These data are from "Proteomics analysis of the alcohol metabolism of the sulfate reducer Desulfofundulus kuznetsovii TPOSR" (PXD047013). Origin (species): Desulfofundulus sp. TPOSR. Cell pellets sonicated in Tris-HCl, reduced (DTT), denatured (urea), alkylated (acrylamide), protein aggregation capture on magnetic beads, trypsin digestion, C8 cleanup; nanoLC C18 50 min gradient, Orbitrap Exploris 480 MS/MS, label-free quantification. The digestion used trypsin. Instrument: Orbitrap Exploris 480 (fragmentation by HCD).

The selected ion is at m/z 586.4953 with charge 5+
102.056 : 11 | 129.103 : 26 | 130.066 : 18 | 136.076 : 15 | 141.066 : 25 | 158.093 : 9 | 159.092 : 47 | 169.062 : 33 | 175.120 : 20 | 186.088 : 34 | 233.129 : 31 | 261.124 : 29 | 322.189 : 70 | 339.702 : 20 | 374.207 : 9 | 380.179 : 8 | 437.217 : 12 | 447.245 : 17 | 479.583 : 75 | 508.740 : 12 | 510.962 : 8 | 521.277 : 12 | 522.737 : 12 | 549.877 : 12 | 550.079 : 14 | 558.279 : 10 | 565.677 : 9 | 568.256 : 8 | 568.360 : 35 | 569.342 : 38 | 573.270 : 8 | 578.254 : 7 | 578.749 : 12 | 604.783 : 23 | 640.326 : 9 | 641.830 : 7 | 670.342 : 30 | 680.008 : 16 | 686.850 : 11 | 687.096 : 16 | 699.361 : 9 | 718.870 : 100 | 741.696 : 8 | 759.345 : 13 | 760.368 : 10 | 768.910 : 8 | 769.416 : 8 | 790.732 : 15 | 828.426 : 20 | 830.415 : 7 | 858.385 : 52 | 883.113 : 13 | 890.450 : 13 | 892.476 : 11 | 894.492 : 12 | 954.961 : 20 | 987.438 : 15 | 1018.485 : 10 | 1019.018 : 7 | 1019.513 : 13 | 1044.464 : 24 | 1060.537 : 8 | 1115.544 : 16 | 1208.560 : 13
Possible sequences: {"ANPYIFWKEEDVPGGFERDIKDFR": "99%"}
Modified residues: none; Precursor mass error: +5.4 ppm; Bonds covered: 14 of 23; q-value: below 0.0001; From protein: Dissimilatory sulfite reductase alpha subunit (SAMN02745219_00872, A0A1M6D9M2); Measured neutral mass: 2927.440 Da; Order not shown by the fragments: A1-N2, P3-Y4, E10-V12, G15-D19, I20-K21
Matched peaks:
y12++: 718.870
y12+++: 479.583
y2: 322.189
imm W: 159.092
b2: 186.088
b2-NH3: 169.062
int PY-CO: 233.129
y11++: 670.342
int PY: 261.124
y5++: 339.702
y16++: 954.961
y1: 175.120
y20+++: 828.426
imm Y: 136.076
y19+++: 790.732
y15++: 890.450
y17++ 13C: 1019.513
y3: 437.217
int PYIF: 521.277
imm E: 102.056
int PYI: 374.207
a2: 158.093
int WKEE: 573.270
y18+++: 741.696
y17++: 1019.018
y10++: 641.830